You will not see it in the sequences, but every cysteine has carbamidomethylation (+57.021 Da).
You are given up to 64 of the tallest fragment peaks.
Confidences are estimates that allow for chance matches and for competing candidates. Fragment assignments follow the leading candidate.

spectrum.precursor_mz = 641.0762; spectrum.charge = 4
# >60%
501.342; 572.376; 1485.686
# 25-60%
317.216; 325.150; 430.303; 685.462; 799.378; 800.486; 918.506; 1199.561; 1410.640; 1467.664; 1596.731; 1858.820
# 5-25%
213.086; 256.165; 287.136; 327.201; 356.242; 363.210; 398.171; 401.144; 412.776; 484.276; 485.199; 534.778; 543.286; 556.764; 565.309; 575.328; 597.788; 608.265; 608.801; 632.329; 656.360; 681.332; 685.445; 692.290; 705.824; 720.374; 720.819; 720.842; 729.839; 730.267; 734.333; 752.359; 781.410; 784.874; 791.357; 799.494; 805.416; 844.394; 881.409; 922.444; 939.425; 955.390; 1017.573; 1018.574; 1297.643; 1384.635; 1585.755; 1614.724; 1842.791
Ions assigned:
213.086 → b2-18
256.165 → internal LAA
317.216 → y3
401.144 → b4-18
430.303 → y4
501.342 → y5
556.764 → b11-18(2+)
572.376 → y6
575.328 → internal PHGVIA
685.462 → y7
692.290 → b7-18
791.357 → b8-18
800.486 → y8
881.409 → b17(2+)
922.444 → b9
1199.561 → b12-18
1596.731 → b16-18
1614.724 → b16
1858.820 → b18-18
Call: ETGMPHGVIAHSPDGQFDLAALVAK, highly likely, 90%
Modified residues: none; Calculated monoisotopic mass: 2560.2744 Da; Precursor error: +0.5 ppm; Explained intensity: 45%; Cleavages seen: 8 of 24; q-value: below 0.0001; Taxon: Caulobacter vibrioides; Stretches of unproven order: E1-I9, A10-Q16, V23-K25

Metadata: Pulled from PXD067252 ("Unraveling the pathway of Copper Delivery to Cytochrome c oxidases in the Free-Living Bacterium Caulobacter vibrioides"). The sample is from Caulobacter vibrioides NA1000. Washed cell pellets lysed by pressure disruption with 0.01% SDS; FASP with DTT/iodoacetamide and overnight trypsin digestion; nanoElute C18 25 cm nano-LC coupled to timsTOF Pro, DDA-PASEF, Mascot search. Conditions of this sample: strain: NA1000; material: whole cells. The sample was digested using trypsin. Analysis was carried out on timsTOF Pro.